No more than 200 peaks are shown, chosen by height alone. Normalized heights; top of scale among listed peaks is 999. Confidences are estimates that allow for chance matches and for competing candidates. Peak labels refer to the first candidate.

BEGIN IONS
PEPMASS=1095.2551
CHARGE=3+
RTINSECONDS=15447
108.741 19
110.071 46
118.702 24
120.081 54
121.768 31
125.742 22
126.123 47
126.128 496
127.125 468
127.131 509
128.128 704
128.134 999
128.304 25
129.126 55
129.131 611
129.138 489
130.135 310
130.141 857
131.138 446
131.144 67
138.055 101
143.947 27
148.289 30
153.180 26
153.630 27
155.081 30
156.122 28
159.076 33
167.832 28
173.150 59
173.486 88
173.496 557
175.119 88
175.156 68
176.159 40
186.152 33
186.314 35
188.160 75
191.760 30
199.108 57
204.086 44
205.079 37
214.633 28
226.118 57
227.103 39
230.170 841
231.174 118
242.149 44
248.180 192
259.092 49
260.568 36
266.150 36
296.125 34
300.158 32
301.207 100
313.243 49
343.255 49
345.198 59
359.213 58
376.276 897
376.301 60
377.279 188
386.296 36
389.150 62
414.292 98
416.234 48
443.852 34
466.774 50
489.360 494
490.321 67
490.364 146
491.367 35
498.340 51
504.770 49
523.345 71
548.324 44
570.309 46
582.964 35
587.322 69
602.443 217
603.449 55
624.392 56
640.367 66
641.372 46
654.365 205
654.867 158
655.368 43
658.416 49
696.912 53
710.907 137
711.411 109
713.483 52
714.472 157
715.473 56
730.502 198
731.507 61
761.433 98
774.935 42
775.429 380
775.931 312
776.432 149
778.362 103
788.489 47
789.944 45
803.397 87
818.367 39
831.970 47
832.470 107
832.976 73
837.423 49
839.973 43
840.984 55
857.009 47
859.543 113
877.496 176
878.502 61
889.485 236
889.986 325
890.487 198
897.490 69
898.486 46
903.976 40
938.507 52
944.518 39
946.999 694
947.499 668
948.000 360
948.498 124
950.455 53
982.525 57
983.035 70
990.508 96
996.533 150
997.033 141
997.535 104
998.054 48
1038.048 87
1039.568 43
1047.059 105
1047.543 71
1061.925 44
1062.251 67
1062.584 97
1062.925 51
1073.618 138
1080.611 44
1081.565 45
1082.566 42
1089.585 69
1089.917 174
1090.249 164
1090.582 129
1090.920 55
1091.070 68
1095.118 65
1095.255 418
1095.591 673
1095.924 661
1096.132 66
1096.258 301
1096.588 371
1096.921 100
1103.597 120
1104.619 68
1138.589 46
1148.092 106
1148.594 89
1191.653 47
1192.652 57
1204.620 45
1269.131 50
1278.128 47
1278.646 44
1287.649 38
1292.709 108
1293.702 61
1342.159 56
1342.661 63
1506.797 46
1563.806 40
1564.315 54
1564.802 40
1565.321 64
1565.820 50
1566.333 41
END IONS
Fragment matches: imm F 120.08 | reporter 126.12 | reporter 126.13 | reporter 127.13 | reporter 127.13 | reporter 128.13 | reporter 128.13 | reporter 129.13 | reporter 129.13 | reporter 129.14 | reporter 130.14 | reporter 130.14 | reporter 131.14 | reporter 131.14 | whole tag 230.17 | whole tag+i 231.17 | internal QI 242.15 | b1 359.21 | y1 376.28 | y1+i 377.28 | internal MEQ 389.15 | y2 489.36 | y2+i 490.36 | y2+2i 491.37 | b2 587.32 | y3 602.44 | y3+i 603.45 | b6²⁺ 654.37 | b6²⁺+i 654.87 | b6²⁺+2i 655.37 | b7²⁺ 710.91 | b7²⁺+i 711.41 | y4 730.50 | y4+i 731.51 | b8²⁺ 775.43 | b8²⁺+i 775.93 | b8²⁺+2i 776.43 | b4 803.40 | b9²⁺ 831.97 | y5 859.54 | b10²⁺ 889.49 | b10²⁺+i 889.99 | b10²⁺+2i 890.49 | b11²⁺ 947.00 | b11²⁺+i 947.50 | b11²⁺+2i 948.00 | b11²⁺+3i 948.50 | b12²⁺ 996.53 | b12²⁺+i 997.03 | b12²⁺+2i 997.54 | b13-H2O²⁺ 1038.05 | b13²⁺ 1047.06 | b14-H2O²⁺ 1081.57 | precursor-NH3³⁺ 1089.59 | precursor-NH3³⁺+i 1089.92 | precursor-NH3³⁺+2i 1090.25 | precursor-NH3³⁺+3i 1090.58 | precursor³⁺ 1095.26 | precursor³⁺+i 1095.59 | precursor³⁺+2i 1095.92 | precursor³⁺+3i 1096.26 | y7 1104.62 | b15-H2O²⁺ 1138.59 | y8 1191.65 | y8+i 1192.65 | b17-NH3²⁺ 1269.13 | y9 1292.71 | y9+i 1293.70 | y11 1506.80
First choice: [+229.1629]-EK[+100.0160]SEFK[+229.1629]LELDDVTSNMEQIIK[+229.1629], strong, 90%
Elemental formula: C136[13C]12H242N29[15N]3O48S
Precursor mass error: -2.4 ppm
Bonds covered: 17 of 20
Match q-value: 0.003
Residues whose order the peaks leave open: S3-E4, F5-K6, N15-M16

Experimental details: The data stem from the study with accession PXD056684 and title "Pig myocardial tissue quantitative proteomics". Origin (species): Sus scrofa domesticus. Sample details: strain: Large White; material: myocardial tissue. enzyme=trypsin. Instrument: Orbitrap Fusion, HCD.